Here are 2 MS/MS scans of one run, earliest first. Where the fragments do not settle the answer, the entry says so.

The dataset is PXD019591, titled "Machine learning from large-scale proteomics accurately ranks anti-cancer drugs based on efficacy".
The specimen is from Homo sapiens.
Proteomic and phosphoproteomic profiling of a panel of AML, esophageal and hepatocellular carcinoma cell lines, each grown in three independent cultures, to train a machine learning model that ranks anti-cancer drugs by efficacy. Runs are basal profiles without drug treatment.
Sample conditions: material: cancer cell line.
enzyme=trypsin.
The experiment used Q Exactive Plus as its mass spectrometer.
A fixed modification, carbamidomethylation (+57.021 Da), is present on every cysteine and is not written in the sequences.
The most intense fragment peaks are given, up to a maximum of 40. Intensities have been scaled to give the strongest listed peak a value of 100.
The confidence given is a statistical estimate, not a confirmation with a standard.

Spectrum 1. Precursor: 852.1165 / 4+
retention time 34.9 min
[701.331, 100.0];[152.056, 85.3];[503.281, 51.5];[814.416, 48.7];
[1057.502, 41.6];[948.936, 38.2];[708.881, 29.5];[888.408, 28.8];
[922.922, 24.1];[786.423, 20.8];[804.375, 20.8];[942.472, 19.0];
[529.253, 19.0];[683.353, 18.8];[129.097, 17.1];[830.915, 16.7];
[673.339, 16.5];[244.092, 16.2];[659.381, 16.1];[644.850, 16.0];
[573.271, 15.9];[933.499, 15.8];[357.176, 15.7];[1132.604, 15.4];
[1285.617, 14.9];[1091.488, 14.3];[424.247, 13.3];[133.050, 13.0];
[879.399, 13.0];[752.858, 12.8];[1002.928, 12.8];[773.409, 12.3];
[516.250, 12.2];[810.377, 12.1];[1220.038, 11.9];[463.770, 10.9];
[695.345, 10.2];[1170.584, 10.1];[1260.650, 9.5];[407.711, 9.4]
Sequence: not identified

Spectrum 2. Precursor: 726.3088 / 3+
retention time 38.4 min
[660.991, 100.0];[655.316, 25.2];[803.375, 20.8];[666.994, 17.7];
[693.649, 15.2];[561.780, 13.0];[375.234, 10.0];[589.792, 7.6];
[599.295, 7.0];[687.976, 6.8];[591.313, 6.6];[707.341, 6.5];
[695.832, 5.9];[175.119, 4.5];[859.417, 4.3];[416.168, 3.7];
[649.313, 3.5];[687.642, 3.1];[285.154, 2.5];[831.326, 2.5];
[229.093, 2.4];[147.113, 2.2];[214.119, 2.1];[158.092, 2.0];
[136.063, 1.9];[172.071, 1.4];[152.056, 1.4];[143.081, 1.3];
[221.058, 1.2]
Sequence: NAHS(ph)RLES(ph)YRPDTDLSR 65%; NAHS(ph)RLESY(ph)RPDTDLSR 10%; NAHSRLES(ph)Y(ph)RPDTDLSR 5%; anything else 20%
The fragments leave the site open.
Explained peaks (top candidate):
* 693.649 = parent-H3PO4^3+
* 561.780 = y9^2+
* 375.234 = y3
* 591.313 = y5
* 175.119 = y1
* 158.092 = a2